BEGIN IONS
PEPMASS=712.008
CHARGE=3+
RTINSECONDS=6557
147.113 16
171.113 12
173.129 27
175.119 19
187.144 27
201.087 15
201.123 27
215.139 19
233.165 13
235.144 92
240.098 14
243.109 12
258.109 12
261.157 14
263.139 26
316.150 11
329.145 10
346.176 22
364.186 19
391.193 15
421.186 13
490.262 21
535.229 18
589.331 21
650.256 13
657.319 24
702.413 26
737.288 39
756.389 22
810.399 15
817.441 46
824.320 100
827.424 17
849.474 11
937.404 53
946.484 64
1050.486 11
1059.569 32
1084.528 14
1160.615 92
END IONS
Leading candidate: VTDVNQVAEQLLSSDNC(+57.02)NK
Est. probability: 0.99
Modifications: carbamidomethylation on C17; Elemental formula: C86H144N26O35S; Bonds covered: 14 of 18; Protein: Spectrin beta chain (sptbn2, A0A8C4DBY1); Residues: 943-961; Protein's organism: Dicentrarchus labrax; Neutral mass: 2133.002 Da
Labelled peaks: [(147.113, "y1"), (171.113, "VA internal"), (173.129, "a2"), (201.087, "AE internal"), (201.123, "b2"), (240.098, "EQ-H2O internal"), (243.109, "NQ internal"), (258.109, "EQ internal"), (261.157, "y2"), (316.150, "b3"), (329.145, "DVN internal"), (421.186, "y3"), (535.229, "y4"), (650.256, "y5"), (657.319, "b6"), (737.288, "y6"), (756.389, "b7"), (810.399, "b8-NH3"), (824.320, "y7"), (827.424, "b8"), (937.404, "y8"), (1050.486, "y9"), (1084.528, "b10")]

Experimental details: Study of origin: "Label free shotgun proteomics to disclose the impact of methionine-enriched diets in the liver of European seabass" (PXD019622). Sample origin: Dicentrarchus labrax. Conditions of this sample: material: liver; time: 85 days of feeding. Cleavage enzyme: trypsin. The instrument used was Q Exactive.